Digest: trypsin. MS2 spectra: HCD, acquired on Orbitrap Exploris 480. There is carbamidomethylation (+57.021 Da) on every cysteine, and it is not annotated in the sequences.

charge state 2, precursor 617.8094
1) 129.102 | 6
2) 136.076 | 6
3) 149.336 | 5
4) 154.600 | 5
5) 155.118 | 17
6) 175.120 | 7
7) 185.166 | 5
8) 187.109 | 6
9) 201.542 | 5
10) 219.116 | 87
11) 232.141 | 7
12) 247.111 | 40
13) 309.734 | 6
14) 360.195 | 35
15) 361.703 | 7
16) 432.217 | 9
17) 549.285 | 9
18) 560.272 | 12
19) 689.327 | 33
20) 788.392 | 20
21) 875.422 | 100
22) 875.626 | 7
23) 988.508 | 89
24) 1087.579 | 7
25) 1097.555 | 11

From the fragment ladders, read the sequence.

The neutral mass calculated from the precursor m/z 617.8094 and charge 2+ is 1233.604 Da.

y series from the C-terminal end, starting value H2O + H+ (19.018):
y1 175.120: +156.102 = R
y2 232.141: +57.021 = G
y4 432.217: +200.076 = possibly A + E (order not shown)
y5 560.272: +128.055 = Q
y6 689.327: +129.055 = E
y7 788.392: +99.065 = V
y8 875.422: +87.030 = S
y9 988.508: +113.086 = L/I
y10 1087.579: +99.071 = V
MH+ minus the last y ion: 147.03 = M(+15.99)

Reading the b ions from the N-terminus, with a proton (1.007) as the start:
b2 247.111: +246.104 = possibly M(+15.99) + V (order not shown)
b3 360.195: +113.084 = L/I

Sequence with mass gaps: M(ox)VLSVEQ[gap 200.076]GR. L is written for L/I.

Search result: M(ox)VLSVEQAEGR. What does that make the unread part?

AE accounts for the 200.076 gap (calc. 200.080).
Its calculated mass is 1233.602 Da, and the precursor gives 1233.604.

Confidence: 99%
Peak assignments:
mz,ion
175.120,y1
187.109,internal SV
219.116,a2
232.141,y2
247.111,b2
360.195,b3
432.217,y4
560.272,y5
689.327,y6
788.392,y7
875.422,y8
988.508,y9
1087.579,y10